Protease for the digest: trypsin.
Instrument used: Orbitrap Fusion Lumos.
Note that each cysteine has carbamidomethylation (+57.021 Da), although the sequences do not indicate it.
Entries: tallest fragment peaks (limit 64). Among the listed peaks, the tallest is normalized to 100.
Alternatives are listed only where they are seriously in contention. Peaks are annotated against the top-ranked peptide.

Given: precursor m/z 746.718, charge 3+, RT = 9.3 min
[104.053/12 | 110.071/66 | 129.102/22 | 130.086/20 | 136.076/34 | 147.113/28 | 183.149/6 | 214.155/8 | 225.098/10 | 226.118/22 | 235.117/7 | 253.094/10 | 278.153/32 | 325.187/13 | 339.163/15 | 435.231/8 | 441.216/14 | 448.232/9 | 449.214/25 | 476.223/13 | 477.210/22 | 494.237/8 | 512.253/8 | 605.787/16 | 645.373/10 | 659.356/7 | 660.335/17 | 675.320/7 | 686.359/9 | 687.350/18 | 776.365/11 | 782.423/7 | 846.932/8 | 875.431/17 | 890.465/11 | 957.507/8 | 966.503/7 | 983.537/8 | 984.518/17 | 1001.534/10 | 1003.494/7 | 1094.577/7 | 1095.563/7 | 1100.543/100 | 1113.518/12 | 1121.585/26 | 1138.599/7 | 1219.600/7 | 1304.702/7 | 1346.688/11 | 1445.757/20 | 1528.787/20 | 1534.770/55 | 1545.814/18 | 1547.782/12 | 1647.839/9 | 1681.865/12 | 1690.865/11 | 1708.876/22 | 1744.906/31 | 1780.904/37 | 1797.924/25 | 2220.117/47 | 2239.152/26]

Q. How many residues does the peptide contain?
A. The peptide has 19 residues.

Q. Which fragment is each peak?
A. y1 +K (147.113) | y2 +M (278.153) | y3 +Y (441.216) | y4 +A (512.253) | y5 +Y (675.320) | y6 +T (776.365) | y7 +V (875.431) | y8 +Q (1003.494) | y9 +P (1100.543) | y13 (1534.770) | y15 +PL (1744.906) | b4 (494.237) | b9 (1001.534) | b10 +H (1138.599) | b14(2+) (782.423) | b16 +YA (1797.924) | y1-H2O (129.102) | y1-NH3 (130.086) | y10-H2O (1219.600) | b3-H2O (339.163) | b4-H2O (476.223) | b4-NH3 (477.210) | b6-H2O (686.359) | b6-NH3 (687.350) | b9-H2O (983.537) | b9-NH3 (984.518) | b12-NH3 (1346.688) | b13-NH3 (1445.757) | b14-H2O (1545.814) | b15-H2O (1708.876) | b16-NH3 (1780.904) | b16-H2O(2+) (890.465) | a2 (214.155) | int DH-CO (225.098) | int PQ (226.118) | int HP (235.117) | int DH (253.094) | int PQV (325.187) | int PLPTVH (645.373) | int PQVTYA (660.335) | immonium M (104.053) | immonium H (110.071) | immonium Y (136.076)

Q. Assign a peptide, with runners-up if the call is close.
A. QLDHPLPTVHPQVTYAYMK [99%]